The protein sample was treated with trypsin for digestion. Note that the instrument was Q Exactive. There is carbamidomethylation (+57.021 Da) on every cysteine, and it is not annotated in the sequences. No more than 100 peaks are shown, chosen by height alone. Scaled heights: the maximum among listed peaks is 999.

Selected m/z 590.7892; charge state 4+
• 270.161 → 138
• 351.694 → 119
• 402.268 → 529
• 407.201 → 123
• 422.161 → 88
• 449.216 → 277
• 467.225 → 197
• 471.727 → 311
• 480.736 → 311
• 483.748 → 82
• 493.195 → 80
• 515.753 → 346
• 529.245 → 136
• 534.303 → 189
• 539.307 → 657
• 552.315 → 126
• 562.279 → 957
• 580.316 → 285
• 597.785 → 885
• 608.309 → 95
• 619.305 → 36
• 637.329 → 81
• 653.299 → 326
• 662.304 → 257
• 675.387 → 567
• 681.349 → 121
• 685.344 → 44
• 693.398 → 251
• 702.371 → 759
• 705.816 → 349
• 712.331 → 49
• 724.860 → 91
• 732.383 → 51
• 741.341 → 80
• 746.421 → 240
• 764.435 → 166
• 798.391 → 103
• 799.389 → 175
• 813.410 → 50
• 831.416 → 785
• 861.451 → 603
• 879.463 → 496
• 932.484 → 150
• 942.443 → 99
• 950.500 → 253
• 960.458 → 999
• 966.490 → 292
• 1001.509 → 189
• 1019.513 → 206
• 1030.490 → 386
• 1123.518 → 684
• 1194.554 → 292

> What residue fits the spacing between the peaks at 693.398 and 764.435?
Measured gap 71.037 versus residue mass 71.037: a match to alanine (A).

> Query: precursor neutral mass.
By the relation M = (m/z − 1.00728) × 4, M is 2359.128 Da.

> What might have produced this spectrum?
  ELSHLLADASEAYEEYHGAVR - 99%

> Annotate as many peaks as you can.
270.161 [y5²⁺]; 351.694 [y6²⁺]; 407.201 [y7-H2O²⁺]; 422.161 [int. YEE]; 449.216 [b4-H2O]; 467.225 [b4]; 471.727 [y8-H2O²⁺]; 480.736 [y8²⁺]; 493.195 [int. EAYE]; 539.307 [y5]; 552.315 [a5]; 580.316 [b5]; 597.785 [y10²⁺]; 619.305 [b12²⁺]; 653.299 [y11-H2O²⁺]; 662.304 [y11²⁺]; 675.387 [b6-H2O]; 685.344 [y6-NH3]; 693.398 [b6]; 702.371 [y6]; 705.816 [y12²⁺]; 741.341 [y13²⁺]; 746.421 [b7-H2O]; 764.435 [b7]; 813.410 [y7-H2O]; 831.416 [y7]; 861.451 [b8-H2O]; 879.463 [b8]; 932.484 [b9-H2O]; 942.443 [y8-H2O]; 950.500 [b9]; 960.458 [y8]; 1019.513 [b10-H2O]; 1123.518 [y9]; 1194.554 [y10]

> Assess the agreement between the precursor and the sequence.
From the calculated m/z, 590.7843, an error of +8.3 ppm follows.

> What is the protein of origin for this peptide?
TSK-associating protein 1 (TSA1, F4ICX9), residues 709 to 729; the same sequence is also encoded elsewhere (other genes: 3).

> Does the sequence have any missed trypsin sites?
No.